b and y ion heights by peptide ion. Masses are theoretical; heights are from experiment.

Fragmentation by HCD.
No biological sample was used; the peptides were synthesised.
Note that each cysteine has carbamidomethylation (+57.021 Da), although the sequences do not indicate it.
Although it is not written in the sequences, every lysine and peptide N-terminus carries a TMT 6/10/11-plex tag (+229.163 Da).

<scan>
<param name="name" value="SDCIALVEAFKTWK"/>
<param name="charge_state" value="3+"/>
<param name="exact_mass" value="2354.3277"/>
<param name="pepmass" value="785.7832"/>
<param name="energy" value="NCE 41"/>
<productMz>317.202 376.276 432.229 510.834 562.355 584.368 592.260 619.887 663.403 684.408 705.344 733.942 776.381 790.484 826.003 846.973 889.465 897.497 962.560 988.534 990.537 1020.661 1117.576 1167.729 1188.613 1238.766 1335.682 1367.809 1466.877 1579.961 1650.998</productMz>
<h>17 68 81 10 46 9 69 23 49 9 52 8 100 6 9 14 71 7 5 31 4 11 25 10 15 13 7 13 8 4 2</h>
<label>"b(1)" "y(1)" "b(2)" "y(4)^2" "y(2)" "y(5)^2" "b(3)" "y(6)^2" "y(3)" "y(7)^2" "b(4)" "y(8)^2" "b(5)" "y(9)^2" "y(10)^2" "b(11)^2" "b(6)" "b(12)^2" "y(12)^2" "b(7)" "b(13)^2" "y(4)" "b(8)" "y(5)" "b(9)" "y(6)" "b(10)" "y(7)" "y(8)" "y(9)" "y(10)"</label>
</scan>

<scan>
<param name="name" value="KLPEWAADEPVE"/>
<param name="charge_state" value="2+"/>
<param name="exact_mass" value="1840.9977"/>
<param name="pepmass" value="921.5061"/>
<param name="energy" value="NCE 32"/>
<productMz>148.060 247.129 344.182 473.224 587.428 592.366 627.884 685.398 700.512 749.919 798.445 847.980 926.608 1112.687 1183.724 1254.761 1369.788 1498.831</productMz>
<h>2 10 41 2 17 28 17 100 21 67 16 7 8 5 6 3 8 7</h>
<label>"y(1)" "y(2)" "y(3)" "y(4)" "b(1)" "b(6)^2" "b(7)^2" "b(8)^2" "b(2)" "b(9)^2" "b(10)^2" "b(11)^2" "b(4)" "b(5)" "b(6)" "b(7)" "b(8)" "b(9)"</label>
</scan>

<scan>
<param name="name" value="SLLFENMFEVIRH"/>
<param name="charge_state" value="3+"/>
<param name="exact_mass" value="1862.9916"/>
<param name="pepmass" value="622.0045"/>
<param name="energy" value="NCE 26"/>
<productMz>156.077 312.178 400.724 425.262 430.286 523.266 524.330 543.370 653.373 690.439 800.441 819.481 854.968 931.482 933.524 1064.565</productMz>
<h>74 29 15 25 15 15 46 50 90 54 100 56 32 18 67 29</h>
<label>"y(1)" "y(2)" "y(6)^2" "y(3)" "b(2)" "y(8)^2" "y(4)" "b(3)" "y(5)" "b(4)" "y(6)" "b(5)" "b(12)^2" "y(7)" "b(6)" "b(7)"</label>
</scan>

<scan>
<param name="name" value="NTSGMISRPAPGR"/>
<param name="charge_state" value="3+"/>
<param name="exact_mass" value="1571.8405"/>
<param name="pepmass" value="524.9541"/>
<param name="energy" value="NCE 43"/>
<productMz>175.119 249.145 329.193 344.213 400.230 427.254 445.261 497.283 532.293 538.790 564.801 589.314 615.325 622.835 699.872 720.355 833.439 920.471</productMz>
<h>48 4 34 19 13 5 13 100 14 9 9 83 9 11 9 63 11 5</h>
<label>"y(1)" "y(5)^2" "y(3)" "b(1)" "y(4)" "y(8)^2" "b(2)" "y(5)" "b(3)" "b(8)^2" "y(11)^2" "b(4)" "y(12)^2" "b(10)^2" "b(12)^2" "b(5)" "b(6)" "b(7)"</label>
</scan>